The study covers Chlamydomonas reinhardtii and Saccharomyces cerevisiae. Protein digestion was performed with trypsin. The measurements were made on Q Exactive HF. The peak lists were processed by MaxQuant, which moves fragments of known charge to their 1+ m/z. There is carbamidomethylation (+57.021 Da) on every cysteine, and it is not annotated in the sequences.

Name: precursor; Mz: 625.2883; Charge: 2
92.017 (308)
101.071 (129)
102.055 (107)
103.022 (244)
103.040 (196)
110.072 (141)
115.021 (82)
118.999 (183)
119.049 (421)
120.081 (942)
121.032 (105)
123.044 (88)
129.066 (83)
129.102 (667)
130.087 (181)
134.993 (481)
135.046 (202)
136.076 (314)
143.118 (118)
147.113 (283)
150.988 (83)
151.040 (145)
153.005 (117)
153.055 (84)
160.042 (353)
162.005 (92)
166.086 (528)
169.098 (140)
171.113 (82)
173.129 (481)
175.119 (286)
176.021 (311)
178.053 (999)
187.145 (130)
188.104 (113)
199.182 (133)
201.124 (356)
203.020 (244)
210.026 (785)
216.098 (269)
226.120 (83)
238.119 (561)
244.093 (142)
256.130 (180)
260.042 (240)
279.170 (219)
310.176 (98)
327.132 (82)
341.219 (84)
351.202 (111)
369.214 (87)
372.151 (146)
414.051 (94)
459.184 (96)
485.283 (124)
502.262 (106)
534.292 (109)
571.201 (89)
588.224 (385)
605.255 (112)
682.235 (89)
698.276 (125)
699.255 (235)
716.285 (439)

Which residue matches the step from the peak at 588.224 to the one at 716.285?
The interval measures 128.061 and matches glutamine (Q), residue mass 128.059.

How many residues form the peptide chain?
11 residues.

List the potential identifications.
NTENEQPASIF
Probability: 0.99
Competing matches: -

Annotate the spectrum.
101.071 is imm. Q; 102.055 is imm. E; 120.081 is imm. F; 166.086 is y1; 188.104 is a2; 216.098 is b2; 238.119 is internal PAS-H2O; 256.130 is internal PAS; 279.170 is y2; 327.132 is b3-H2O; 369.214 is internal PASI; 372.151 is internal NEQ; 459.184 is b4; 534.292 is y5; 571.201 is b5-NH3; 588.224 is b5; 698.276 is b6-H2O; 699.255 is b6-NH3; 716.285 is b6

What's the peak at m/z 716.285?
m/z 716.285: b6, the first 6 residues (NTENEQ), charge 1+.

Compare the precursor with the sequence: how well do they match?
Theoretical m/z = 625.2884, thus error = -0.2 ppm.